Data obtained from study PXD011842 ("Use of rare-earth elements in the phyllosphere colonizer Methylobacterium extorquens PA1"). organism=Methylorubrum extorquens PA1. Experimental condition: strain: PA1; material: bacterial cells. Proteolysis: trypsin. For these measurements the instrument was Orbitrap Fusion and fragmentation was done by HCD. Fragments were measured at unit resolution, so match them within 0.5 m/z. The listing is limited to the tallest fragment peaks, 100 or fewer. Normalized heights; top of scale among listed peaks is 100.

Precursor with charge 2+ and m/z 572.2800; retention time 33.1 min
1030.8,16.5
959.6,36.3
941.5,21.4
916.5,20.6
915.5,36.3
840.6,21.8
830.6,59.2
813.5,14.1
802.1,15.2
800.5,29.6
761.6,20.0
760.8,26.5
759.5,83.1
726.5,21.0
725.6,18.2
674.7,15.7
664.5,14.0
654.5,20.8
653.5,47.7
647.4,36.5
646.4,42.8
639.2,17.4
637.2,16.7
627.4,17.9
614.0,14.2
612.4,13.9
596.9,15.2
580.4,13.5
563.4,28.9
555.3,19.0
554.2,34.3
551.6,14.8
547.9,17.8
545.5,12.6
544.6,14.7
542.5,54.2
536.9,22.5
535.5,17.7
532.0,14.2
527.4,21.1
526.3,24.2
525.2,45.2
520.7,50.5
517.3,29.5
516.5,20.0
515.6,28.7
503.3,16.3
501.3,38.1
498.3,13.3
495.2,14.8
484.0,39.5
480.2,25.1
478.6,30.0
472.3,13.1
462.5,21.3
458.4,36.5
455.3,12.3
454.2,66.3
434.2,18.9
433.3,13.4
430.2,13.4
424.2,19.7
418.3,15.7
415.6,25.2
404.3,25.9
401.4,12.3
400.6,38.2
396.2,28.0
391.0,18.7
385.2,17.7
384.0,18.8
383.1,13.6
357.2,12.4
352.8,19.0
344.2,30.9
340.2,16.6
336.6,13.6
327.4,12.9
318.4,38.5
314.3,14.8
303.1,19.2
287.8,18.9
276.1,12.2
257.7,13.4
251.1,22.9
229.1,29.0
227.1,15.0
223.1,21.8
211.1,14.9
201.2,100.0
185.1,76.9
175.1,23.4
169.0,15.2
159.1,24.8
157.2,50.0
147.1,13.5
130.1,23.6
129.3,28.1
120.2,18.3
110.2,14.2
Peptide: DLDFQAAHAR
Assignment confidence: very high, 98%
Formula: C49H74N16O16; Precursor mass error: -1.2 ppm; Explained intensity: 27%; Cleavages seen: 7 of 9; Order not fixed by the main ion series: D1-L2, H8-A9
Ion assignments: 110.2 imm. H, 120.2 imm. F, 157.2 y1-H2O, 175.1 y1, 201.2 a2, 211.1 b2-H2O, 229.1 b2, 327.4 y6++, 344.2 b3, 383.1 y3, 400.6 y7++, 454.2 y4, 455.3 y4 isotope, 458.4 y8++, 525.2 y5, 563.4 precursor-H2O++, 653.5 y6, 654.5 y6 isotope, 800.5 y7, 915.5 y8, 916.5 y8 isotope